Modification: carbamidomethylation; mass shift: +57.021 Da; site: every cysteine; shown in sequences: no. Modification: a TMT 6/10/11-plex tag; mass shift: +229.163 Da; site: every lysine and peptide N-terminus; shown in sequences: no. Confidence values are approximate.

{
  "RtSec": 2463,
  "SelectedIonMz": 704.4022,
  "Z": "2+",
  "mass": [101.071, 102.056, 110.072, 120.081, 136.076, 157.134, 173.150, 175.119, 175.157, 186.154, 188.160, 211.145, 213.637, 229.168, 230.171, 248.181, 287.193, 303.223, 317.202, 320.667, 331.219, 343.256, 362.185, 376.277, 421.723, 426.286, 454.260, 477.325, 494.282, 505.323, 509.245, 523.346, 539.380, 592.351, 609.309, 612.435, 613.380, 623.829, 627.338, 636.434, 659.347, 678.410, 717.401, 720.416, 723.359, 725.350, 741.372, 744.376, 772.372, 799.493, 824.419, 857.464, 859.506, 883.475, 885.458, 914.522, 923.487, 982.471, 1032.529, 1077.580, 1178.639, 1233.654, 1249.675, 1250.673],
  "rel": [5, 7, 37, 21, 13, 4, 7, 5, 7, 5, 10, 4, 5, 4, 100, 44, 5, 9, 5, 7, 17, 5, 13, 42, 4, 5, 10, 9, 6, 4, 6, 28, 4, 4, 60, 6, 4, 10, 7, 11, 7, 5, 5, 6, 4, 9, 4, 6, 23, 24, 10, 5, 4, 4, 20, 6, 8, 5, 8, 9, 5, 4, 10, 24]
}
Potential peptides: {"TYDYLFK": "99%"}
Mods: only the fixed ones; Molecular formula: C63[13C]8H104N10[15N]2O17; Error: +3.3 ppm; Explained intensity: 53%; Bond coverage: 6 of 6; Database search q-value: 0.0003; Residues whose order the peaks leave open: none
Annotation: 120.08 -> imm. F, 136.08 -> imm. Y, 230.17 -> whole tag, 303.22 -> a1, 331.22 -> b1, 376.28 -> y1, 494.28 -> b2, 523.35 -> y2, 609.31 -> b3, 636.43 -> y3, 744.38 -> a4, 772.37 -> b4, 799.49 -> y4, 857.46 -> a5, 885.46 -> b5, 914.52 -> y5, 1032.53 -> b6, 1077.58 -> y6

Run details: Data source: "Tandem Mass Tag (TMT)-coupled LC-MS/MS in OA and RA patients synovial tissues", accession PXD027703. The sample was taken from Homo sapiens. Sample details: run type: fraction series; material: synovial tissue; mixed groups: rheumatoid arthritis pools and osteoarthritis pools; extract: high pH reversed-phase peptide fraction. enzyme=trypsin. Instrument and fragmentation method: Q Exactive, HCD.